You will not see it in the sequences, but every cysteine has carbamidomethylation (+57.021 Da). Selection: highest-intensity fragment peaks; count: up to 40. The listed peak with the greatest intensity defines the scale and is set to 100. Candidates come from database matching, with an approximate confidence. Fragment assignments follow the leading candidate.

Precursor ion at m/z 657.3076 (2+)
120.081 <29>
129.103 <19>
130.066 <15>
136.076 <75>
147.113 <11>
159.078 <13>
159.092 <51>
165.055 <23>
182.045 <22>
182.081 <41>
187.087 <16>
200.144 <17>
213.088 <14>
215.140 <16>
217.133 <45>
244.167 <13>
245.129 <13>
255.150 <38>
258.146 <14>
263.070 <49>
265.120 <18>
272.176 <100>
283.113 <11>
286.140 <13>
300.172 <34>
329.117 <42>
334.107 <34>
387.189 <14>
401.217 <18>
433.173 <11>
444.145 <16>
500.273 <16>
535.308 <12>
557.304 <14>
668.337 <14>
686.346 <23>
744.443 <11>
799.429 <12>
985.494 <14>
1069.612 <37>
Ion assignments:
182.081 y1+
329.117 y2+
444.145 y3+
300.172 b2+
401.217 b3+
557.304 b5+
686.346 b6+
799.429 b7+
985.494 b9+
265.120 y2-CH4SO+
668.337 b6-H2O+
272.176 a2+
159.078 TG internal
215.140 LT internal
258.146 TGV internal
263.070 DM[+15.9949] internal
286.140 GVE internal
334.107 ADM[+15.9949] internal
387.189 TGVE internal
136.076 immonium Y
159.092 immonium W
Potential peptides:
- WLTGVELADM[+15.9949]Y (very high, 99%)
Modifications: oxidation on M10; Mass error: -0.2 ppm; Matched intensity: 63%; Bonds covered: 8 of 10; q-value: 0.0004

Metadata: Protease used: trypsin. Note that fragmentation was by HCD.